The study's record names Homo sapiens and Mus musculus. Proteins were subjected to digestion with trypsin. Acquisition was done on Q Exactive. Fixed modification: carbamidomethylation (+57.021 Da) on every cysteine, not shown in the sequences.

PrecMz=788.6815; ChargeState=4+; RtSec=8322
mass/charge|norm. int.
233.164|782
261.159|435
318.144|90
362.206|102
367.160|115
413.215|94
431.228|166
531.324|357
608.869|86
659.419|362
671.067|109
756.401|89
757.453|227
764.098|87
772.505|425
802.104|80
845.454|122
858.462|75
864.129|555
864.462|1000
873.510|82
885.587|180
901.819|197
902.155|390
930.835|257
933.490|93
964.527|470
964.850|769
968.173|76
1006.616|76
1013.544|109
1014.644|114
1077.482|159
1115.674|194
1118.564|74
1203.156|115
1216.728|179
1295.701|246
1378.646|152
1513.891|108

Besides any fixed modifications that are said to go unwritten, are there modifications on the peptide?
No, nothing to report.

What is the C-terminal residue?
Arginine (R)

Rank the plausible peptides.
IFTSIGEDYDERVLPSITTEILKSVVAR, near certain, 99%

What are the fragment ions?
a_2 233.16, b_2 261.16, b_3 362.21, b_4-H2O 431.23, y_5 531.32, y_11++ 608.87, y_6 659.42, y_18+++ 671.07, y_14++ 757.45, y_7 772.51, y_21+++ 802.10, y_23+++ 864.13, y_23+++ isotope 864.46, y_8 885.59, y_24+++ 901.82, y_24+++ isotope 902.16, y_25+++ 930.84, y_26+++ 964.53, y_27+++ 1013.54, y_9 1014.64, y_10 1115.67, y_11 1216.73, y_23++ 1295.70, y_14 1513.89

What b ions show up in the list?
b2 and b3.

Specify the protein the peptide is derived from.
Prohibitin 1 (PHB1, P35232, Homo sapiens), residues 106 to 133.

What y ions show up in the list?
y5, y6, y7, y8, y9, y10, y11, y14, y18, y21, y23, y24, y25, y26 and y27.

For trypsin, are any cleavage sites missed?
It contains 2, located after R12 and K23.